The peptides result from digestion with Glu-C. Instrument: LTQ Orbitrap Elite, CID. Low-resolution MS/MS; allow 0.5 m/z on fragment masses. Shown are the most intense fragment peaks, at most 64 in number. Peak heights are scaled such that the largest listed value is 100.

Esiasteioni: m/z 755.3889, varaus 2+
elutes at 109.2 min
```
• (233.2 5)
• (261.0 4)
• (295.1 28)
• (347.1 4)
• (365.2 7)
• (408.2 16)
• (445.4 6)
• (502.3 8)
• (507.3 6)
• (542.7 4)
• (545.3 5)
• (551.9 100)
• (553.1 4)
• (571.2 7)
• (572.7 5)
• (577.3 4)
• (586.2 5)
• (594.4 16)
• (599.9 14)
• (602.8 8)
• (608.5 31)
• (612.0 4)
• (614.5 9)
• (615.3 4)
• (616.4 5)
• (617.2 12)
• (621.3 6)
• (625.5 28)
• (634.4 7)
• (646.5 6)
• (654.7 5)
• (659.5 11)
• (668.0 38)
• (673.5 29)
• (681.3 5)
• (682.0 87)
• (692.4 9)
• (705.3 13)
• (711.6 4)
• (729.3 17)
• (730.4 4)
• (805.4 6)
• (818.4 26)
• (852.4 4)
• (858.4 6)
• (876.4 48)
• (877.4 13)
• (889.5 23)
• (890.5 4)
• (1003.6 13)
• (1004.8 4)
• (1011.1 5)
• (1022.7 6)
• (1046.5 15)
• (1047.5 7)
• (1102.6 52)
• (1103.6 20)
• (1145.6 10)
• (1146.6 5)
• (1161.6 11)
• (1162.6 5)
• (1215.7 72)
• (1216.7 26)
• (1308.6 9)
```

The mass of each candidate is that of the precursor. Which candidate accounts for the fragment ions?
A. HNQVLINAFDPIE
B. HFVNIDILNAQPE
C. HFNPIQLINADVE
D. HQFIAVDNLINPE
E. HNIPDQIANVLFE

E fits best.

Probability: 0.99
Annotated peaks:
* 551.9 = b10++
* 682.0 = b12++
* 1215.7 = b11
* 1102.6 = b10
* 608.5 = b11++
* 295.1 = y2
* 818.4 = b7
* 1216.7 = b11 13C
* 889.5 = b8
* 1103.6 = b10 13C
* 408.2 = y3
* 1003.6 = b9
* 705.3 = b6
* 1145.6 = y10
* 692.4 = y6
* 365.2 = b3
* 621.3 = y5
* 805.4 = y7
* 507.3 = y4
* 1146.6 = y10 13C
* 890.5 = b8 13C
* 347.1 = b3-H2O
* 1004.8 = b9 13C
* 577.3 = b5